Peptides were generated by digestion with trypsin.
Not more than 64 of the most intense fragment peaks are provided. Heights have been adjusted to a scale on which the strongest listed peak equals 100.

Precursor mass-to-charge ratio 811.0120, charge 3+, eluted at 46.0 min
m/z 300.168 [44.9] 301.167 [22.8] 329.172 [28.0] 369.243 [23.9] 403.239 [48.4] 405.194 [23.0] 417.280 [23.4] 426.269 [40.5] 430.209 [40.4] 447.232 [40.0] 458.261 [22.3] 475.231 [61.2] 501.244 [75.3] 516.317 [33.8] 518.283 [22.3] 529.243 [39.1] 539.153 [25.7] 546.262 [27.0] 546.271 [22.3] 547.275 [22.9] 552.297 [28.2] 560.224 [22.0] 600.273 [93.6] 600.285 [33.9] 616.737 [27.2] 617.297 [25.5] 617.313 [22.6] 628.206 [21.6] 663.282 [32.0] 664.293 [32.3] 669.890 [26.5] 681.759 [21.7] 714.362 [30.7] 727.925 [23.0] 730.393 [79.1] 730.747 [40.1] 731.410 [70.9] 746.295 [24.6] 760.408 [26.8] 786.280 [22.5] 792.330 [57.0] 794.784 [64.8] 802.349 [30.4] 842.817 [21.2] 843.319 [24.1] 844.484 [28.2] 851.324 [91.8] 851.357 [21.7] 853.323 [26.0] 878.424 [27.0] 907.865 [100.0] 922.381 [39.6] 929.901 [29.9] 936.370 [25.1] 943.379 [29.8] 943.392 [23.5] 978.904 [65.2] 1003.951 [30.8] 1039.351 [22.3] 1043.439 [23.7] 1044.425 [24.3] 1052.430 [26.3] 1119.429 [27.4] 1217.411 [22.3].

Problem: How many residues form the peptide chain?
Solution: 21 residues.

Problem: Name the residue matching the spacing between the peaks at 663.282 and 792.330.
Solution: Gap of 129.048 observed, consistent with residue mass 129.043 for glutamate (E).

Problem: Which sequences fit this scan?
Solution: GGNVFAALIQDQS[Phospho]EEEEEEEK (99%)

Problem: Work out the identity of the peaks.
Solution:
405.194,y3
426.269,internal ALIQ
475.231,b5
529.243,b6-NH3
539.153,internal QDQS[Phospho]
546.271,b6
560.224,y9-H3PO4++
600.273,b7-NH3
617.297,b7
663.282,y5
681.759,y11-H3PO4++
730.393,b8
730.747,y11++
786.280,y12-NH3++
792.330,y6
794.784,y12++
802.349,y13-H3PO4++
842.817,y13-NH3++
843.319,y13-NH3++ 13C
851.324,y13++
907.865,y14++
929.901,y16-H3PO4++
943.379,y15++
978.904,y16++
1043.439,y17-H2O++
1052.430,y17++
1119.429,y9-H3PO4
1217.411,y9

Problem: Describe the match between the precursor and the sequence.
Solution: We calculate m/z 811.0110, so the error is +1.2 ppm.

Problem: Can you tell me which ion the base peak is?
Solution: m/z 907.865 is due to y14++, that is, the last 14 residues (LIQDQSEEEEEEEK), charge 2+.

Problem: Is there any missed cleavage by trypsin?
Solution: Zero missed sites.